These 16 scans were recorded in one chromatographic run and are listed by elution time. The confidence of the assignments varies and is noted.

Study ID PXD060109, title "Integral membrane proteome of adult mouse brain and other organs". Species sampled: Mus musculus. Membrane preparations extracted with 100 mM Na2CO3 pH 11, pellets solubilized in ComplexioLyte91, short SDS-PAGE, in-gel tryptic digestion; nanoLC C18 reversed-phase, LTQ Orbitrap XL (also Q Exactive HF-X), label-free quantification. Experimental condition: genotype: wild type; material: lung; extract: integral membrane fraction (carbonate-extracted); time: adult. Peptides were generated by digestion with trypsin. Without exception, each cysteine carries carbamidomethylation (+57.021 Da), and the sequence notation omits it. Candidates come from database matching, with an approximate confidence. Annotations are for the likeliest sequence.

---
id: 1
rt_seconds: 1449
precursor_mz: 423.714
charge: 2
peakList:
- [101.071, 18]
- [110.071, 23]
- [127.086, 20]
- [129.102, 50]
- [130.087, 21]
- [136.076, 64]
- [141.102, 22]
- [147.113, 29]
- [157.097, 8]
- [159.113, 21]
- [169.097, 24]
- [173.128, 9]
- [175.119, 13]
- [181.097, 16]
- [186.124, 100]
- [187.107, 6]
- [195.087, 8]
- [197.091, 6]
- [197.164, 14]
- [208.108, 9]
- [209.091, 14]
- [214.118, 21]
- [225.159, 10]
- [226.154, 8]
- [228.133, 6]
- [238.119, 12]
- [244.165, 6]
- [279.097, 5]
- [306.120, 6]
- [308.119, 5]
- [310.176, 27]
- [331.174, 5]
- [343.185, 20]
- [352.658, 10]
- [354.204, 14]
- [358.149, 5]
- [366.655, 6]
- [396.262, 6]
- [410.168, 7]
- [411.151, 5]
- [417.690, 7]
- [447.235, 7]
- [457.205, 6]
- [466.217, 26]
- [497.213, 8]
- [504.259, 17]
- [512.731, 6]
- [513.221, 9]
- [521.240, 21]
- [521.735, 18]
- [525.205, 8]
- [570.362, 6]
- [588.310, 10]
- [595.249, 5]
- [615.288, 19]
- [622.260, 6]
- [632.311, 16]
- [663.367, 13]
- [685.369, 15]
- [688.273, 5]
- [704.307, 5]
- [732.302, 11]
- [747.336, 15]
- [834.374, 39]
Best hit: no confident match
Neutral mass: 845.413 Da

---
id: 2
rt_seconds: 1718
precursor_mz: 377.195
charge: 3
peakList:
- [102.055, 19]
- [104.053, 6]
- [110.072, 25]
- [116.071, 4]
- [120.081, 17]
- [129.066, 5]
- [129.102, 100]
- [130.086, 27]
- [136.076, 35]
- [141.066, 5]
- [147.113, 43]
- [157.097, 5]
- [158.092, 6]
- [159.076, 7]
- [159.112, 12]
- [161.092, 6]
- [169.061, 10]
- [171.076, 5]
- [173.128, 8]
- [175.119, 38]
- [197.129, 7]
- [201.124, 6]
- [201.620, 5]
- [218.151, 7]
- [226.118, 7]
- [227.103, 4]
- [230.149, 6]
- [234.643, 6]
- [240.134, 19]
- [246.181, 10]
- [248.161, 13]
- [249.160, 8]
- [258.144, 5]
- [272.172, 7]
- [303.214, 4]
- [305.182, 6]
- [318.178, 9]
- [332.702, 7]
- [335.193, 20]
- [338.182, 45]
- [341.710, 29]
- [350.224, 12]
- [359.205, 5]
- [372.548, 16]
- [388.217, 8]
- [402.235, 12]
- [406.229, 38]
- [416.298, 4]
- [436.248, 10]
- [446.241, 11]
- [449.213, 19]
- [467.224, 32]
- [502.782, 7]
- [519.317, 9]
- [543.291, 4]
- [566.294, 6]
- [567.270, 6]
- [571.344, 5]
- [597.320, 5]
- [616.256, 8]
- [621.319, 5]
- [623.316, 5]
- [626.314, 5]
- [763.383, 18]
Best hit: unknown
Neutral mass: 1128.563 Da

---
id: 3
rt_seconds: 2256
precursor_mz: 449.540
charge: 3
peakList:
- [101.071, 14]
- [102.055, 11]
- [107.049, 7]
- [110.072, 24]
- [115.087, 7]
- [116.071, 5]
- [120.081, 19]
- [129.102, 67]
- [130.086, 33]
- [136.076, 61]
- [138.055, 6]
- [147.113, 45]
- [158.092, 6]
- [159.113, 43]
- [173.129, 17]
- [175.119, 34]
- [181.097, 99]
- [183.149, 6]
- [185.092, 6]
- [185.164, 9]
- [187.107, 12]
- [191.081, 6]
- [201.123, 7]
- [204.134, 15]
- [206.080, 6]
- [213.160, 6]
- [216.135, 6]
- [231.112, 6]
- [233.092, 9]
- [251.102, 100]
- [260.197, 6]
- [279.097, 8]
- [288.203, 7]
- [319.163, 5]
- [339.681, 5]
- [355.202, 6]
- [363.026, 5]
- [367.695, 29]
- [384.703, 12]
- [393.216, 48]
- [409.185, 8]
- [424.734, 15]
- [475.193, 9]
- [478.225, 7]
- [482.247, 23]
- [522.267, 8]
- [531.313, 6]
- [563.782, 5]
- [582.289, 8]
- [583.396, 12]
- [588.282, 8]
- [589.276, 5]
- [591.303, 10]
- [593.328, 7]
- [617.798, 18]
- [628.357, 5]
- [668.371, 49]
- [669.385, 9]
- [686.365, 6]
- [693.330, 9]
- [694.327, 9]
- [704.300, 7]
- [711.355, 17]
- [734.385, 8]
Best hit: no confident match
Neutral mass: 1345.598 Da

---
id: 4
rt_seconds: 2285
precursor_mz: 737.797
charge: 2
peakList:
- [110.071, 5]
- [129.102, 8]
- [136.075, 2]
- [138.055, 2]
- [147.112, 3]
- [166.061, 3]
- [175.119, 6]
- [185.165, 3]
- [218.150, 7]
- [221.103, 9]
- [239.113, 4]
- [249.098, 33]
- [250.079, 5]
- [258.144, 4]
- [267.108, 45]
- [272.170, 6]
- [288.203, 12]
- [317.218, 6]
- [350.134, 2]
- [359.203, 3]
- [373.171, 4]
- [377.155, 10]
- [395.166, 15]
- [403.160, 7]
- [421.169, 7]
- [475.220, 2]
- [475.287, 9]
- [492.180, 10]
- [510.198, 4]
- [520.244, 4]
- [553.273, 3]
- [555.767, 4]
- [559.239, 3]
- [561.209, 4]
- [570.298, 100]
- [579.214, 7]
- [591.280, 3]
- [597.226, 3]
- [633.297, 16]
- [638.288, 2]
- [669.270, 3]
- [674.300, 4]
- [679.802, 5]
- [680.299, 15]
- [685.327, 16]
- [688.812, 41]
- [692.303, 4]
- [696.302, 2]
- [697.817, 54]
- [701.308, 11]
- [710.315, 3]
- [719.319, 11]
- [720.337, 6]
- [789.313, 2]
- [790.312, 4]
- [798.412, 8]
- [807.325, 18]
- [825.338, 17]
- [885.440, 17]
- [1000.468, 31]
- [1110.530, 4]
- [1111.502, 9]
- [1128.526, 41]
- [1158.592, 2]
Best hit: unidentified
Neutral mass: 1473.579 Da

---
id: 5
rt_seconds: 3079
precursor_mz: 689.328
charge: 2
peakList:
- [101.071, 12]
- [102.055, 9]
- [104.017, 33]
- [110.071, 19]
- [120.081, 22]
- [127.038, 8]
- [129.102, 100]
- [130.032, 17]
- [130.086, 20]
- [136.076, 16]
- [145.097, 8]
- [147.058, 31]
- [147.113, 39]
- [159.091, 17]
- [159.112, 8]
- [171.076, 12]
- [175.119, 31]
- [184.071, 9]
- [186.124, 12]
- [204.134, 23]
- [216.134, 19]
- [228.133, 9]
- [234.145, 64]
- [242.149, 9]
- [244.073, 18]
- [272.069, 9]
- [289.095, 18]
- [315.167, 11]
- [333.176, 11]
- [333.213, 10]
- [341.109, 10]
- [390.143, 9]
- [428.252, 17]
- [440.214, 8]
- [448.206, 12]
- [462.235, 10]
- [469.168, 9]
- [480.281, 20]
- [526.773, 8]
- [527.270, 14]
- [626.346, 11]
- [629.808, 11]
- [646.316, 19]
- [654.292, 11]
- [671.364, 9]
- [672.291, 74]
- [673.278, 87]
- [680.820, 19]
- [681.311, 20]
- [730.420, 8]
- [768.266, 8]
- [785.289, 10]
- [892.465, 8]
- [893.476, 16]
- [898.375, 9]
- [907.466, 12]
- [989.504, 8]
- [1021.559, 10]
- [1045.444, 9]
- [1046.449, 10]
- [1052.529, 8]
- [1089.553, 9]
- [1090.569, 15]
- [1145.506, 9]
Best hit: unassigned
Neutral mass: 1376.641 Da

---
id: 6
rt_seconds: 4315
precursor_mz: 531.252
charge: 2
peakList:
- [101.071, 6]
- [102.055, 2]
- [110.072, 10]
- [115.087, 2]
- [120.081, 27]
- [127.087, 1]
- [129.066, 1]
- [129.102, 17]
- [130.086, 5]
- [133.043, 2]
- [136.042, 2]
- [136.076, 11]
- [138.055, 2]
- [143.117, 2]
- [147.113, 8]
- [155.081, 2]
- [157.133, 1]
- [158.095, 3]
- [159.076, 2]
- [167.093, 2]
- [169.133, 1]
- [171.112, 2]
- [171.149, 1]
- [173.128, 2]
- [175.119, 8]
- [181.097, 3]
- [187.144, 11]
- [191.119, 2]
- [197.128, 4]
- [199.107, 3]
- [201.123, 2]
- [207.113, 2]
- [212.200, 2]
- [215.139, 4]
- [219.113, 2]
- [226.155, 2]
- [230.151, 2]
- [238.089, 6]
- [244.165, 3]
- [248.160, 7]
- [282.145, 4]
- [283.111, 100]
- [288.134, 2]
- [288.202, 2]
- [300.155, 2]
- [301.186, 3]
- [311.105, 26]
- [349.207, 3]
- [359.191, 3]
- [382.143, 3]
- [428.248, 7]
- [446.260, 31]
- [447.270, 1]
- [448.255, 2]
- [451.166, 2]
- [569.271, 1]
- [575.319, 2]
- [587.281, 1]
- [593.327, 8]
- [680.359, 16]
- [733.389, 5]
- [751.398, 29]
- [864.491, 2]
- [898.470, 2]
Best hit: no peptide assigned
Neutral mass: 1060.489 Da

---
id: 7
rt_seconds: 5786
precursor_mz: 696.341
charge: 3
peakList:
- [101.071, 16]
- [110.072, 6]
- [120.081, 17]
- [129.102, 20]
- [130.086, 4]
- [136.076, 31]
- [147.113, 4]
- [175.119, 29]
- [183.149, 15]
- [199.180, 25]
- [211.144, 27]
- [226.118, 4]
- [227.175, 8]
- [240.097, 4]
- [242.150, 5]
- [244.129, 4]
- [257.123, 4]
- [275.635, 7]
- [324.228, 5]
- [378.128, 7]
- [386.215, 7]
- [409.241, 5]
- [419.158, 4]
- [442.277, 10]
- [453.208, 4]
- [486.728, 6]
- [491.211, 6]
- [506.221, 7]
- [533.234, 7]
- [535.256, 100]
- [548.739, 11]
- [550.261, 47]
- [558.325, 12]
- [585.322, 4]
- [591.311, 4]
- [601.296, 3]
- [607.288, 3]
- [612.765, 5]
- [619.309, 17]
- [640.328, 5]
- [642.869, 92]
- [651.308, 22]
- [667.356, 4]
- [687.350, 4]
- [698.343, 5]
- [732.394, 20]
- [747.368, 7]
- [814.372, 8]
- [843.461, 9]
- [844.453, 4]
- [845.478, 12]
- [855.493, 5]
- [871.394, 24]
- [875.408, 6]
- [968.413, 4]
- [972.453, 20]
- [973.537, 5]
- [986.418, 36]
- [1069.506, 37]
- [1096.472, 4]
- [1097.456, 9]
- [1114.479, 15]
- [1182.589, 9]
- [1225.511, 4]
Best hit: no confident match
Neutral mass: 2086.001 Da
Seems to contain ions of: IPLPPSWTDNPR [z=2] - y_1 175.119, b_2 211.144, b_3 324.228, y_3 386.215, y_8 972.453, y_9 1069.506, y_10 1182.589

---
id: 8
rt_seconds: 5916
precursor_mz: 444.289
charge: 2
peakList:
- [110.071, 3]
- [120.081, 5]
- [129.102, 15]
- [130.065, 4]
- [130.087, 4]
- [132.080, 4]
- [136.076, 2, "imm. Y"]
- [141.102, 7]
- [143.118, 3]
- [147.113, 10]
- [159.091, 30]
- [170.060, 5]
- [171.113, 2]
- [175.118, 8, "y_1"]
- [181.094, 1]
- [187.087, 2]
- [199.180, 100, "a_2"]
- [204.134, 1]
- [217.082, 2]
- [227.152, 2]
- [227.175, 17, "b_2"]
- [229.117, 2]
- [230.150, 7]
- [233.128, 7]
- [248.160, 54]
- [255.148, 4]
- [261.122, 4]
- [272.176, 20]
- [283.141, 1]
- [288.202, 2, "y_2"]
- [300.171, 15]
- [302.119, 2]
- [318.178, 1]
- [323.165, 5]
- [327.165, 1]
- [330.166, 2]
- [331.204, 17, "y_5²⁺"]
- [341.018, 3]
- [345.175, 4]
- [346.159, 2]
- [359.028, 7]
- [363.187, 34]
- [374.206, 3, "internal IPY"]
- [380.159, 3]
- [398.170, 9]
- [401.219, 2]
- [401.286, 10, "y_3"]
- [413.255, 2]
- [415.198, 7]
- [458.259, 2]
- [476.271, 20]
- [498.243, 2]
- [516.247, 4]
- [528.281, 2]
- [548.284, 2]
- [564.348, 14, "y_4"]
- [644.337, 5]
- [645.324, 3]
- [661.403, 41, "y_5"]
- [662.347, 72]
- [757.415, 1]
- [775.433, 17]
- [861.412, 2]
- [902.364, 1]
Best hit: IIPYLLR 0.70; or something unlisted 0.30
Neutral mass: 886.563 Da

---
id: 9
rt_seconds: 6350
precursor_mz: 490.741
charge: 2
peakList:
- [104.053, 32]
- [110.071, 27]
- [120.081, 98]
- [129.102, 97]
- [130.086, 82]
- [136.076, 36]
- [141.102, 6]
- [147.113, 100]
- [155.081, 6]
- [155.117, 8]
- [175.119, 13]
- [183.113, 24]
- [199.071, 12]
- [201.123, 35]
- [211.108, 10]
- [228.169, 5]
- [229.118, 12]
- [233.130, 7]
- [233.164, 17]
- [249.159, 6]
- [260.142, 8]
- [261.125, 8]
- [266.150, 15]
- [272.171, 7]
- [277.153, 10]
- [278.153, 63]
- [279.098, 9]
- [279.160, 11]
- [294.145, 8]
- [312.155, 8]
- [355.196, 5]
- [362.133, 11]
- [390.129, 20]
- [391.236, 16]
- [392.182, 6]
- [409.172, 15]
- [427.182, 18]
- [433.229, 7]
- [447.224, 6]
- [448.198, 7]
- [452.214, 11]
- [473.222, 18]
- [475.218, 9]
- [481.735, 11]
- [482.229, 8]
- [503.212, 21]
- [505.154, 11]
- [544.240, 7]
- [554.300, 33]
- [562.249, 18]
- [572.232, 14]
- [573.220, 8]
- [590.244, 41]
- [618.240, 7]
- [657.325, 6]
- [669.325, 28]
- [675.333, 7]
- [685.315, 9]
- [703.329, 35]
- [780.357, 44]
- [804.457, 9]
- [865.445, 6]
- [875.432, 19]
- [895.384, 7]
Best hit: unknown
Neutral mass: 979.467 Da

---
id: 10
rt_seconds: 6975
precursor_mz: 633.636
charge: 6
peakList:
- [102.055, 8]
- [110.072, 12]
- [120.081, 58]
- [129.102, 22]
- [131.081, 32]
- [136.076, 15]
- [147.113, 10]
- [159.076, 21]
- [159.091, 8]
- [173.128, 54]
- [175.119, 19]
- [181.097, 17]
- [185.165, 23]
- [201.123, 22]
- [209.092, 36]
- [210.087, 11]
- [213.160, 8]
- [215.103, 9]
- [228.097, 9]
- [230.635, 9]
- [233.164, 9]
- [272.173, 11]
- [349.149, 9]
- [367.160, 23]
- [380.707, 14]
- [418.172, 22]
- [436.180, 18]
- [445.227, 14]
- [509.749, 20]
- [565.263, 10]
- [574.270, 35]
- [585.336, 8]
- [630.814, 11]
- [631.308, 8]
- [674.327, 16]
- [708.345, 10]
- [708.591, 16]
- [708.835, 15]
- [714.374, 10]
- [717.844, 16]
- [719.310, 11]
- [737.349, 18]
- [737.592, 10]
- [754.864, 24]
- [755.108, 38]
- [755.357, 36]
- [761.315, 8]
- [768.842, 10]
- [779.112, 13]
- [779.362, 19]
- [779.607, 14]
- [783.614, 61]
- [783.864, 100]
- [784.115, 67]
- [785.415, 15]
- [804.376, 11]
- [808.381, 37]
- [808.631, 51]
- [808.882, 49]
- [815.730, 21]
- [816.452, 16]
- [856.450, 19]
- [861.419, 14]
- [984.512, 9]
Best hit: no reliable match
Neutral mass: 3795.772 Da

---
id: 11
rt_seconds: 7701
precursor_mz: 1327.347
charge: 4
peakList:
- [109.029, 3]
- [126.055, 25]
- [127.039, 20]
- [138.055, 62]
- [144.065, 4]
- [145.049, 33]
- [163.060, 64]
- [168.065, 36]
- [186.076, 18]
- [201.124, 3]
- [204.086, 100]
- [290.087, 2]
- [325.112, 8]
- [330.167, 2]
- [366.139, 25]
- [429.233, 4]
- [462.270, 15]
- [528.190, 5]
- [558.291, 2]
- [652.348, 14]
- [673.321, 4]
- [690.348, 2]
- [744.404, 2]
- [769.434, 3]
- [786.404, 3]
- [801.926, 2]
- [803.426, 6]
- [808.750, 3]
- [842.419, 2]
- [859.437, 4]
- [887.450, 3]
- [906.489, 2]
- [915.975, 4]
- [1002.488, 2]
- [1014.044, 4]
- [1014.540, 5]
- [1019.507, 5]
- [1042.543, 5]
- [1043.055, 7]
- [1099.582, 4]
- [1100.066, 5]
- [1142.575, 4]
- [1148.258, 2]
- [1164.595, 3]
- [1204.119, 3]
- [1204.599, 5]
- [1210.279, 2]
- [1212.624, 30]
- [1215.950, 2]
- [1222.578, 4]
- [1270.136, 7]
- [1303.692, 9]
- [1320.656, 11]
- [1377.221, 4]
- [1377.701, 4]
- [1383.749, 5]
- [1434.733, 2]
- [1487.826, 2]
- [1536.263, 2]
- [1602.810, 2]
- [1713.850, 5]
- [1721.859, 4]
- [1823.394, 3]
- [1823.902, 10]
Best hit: no reliable match
Neutral mass: 5305.359 Da

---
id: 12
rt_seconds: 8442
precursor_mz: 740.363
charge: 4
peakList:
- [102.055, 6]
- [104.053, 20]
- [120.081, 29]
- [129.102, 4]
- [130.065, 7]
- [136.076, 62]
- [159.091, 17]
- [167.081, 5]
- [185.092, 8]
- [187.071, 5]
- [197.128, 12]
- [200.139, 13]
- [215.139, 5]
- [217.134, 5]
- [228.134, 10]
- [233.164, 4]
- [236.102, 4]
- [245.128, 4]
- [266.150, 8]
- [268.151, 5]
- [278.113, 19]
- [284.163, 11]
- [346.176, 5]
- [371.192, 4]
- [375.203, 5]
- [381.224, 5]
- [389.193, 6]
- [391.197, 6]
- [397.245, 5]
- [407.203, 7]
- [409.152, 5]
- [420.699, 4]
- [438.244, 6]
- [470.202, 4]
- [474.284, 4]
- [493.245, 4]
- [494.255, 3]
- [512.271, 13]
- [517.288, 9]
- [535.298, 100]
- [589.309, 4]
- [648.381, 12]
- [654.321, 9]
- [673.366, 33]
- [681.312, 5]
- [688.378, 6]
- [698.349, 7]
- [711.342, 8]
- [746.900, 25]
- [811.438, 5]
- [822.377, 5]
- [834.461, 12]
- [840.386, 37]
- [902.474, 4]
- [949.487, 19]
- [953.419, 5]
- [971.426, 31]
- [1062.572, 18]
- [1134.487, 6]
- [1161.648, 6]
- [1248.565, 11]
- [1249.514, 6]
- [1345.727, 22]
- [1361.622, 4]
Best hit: unassigned
Neutral mass: 2957.423 Da

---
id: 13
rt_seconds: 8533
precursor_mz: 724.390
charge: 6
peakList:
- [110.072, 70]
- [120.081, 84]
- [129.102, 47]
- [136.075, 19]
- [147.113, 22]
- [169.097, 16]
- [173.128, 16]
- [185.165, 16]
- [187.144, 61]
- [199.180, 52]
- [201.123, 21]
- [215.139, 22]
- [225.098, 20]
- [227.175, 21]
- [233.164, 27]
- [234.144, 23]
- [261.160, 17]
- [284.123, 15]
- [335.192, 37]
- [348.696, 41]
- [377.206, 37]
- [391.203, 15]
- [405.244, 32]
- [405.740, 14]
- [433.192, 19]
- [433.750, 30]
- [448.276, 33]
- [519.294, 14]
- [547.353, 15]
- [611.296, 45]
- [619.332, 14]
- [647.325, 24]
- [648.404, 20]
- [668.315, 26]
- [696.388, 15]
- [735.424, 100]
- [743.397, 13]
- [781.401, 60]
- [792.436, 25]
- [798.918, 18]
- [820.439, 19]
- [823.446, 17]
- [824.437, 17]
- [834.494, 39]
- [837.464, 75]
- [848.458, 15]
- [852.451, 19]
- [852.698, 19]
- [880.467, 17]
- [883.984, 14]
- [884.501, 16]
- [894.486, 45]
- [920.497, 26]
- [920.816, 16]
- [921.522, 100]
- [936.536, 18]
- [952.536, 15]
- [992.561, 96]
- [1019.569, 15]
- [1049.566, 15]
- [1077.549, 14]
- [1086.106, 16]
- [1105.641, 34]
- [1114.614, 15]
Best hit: none found
Neutral mass: 4340.296 Da

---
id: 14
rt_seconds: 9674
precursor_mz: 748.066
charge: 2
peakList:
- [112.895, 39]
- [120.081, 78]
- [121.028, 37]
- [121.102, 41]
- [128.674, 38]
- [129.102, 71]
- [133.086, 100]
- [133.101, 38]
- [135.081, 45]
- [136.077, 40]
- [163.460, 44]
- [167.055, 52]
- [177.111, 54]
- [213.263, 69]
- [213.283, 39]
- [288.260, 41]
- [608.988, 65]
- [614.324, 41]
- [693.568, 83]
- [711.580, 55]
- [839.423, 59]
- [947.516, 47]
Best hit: no confident match
Neutral mass: 1494.117 Da

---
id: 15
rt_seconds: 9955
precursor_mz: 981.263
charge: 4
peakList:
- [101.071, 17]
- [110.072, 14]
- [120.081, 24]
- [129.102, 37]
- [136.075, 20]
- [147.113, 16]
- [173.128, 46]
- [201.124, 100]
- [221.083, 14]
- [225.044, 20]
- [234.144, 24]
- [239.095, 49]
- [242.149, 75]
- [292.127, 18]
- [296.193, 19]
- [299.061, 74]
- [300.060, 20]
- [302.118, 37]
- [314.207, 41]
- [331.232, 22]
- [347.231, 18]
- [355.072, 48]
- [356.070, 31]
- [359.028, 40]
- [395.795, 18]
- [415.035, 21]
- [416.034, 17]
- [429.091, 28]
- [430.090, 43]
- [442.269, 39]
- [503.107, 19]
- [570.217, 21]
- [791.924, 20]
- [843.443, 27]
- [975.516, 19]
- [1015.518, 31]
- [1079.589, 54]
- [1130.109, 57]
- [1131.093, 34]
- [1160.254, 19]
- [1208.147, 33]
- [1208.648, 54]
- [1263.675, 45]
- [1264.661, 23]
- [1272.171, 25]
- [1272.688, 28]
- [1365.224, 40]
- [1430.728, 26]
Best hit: unknown
Neutral mass: 3921.023 Da

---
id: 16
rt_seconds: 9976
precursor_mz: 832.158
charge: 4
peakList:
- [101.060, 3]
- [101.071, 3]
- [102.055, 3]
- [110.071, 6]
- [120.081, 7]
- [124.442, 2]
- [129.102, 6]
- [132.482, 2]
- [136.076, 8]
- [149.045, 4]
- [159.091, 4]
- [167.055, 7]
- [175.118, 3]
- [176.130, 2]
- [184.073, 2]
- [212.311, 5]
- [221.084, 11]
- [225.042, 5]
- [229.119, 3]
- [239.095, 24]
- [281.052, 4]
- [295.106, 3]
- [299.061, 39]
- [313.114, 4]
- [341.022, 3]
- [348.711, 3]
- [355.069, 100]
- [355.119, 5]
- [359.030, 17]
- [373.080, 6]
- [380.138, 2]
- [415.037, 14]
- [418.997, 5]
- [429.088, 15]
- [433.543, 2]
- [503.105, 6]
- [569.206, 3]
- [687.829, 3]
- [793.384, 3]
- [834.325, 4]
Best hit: no confident match
Neutral mass: 3324.603 Da